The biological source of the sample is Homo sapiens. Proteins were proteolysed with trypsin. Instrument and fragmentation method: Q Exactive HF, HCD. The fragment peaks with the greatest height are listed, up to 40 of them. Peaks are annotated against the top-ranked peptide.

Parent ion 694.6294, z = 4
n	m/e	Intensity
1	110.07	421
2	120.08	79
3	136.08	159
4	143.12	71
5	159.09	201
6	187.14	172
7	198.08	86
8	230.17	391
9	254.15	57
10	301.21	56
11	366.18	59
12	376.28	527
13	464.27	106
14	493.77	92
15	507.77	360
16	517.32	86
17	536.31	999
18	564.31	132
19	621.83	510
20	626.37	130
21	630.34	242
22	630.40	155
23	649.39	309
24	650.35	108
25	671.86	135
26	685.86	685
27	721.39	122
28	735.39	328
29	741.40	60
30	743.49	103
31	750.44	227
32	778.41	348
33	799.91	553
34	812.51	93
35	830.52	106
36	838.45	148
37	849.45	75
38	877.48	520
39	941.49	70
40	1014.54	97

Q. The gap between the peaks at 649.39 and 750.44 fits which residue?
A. Gap of 101.05 observed, consistent with residue mass 101.05 for threonine (T).

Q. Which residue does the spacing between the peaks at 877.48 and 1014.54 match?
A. A gap of 137.06 fits histidine (H), residue mass 137.06.

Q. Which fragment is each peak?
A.
110.07 → H immonium
136.08 → Y immonium
159.09 → W immonium
230.17 → whole tag
301.21 → b1
366.18 → int(HLD)
376.28 → y1
464.27 → b2
507.77 → b6^2+
536.31 → y2
564.31 → b7^2+
621.83 → b8^2+
649.39 → y3
650.35 → b3
685.86 → b9^2+
735.39 → b10^2+
750.44 → y4
778.41 → b4
799.91 → b11^2+
849.45 → b12^2+
877.48 → b5
941.49 → y15-17^2+
1014.54 → b6

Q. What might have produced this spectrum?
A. [+229.1629]-AYWQVHLDQVEVASGLTLC[+57.0215]K[+229.1629] (99%)

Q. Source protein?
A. Cathepsin D (CTSD, P07339), residues 268 to 287.

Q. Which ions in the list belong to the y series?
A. y1, y2, y3 and y4.

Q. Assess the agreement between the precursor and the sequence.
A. With a calculated m/z of 694.6281, the error comes to +1.9 ppm.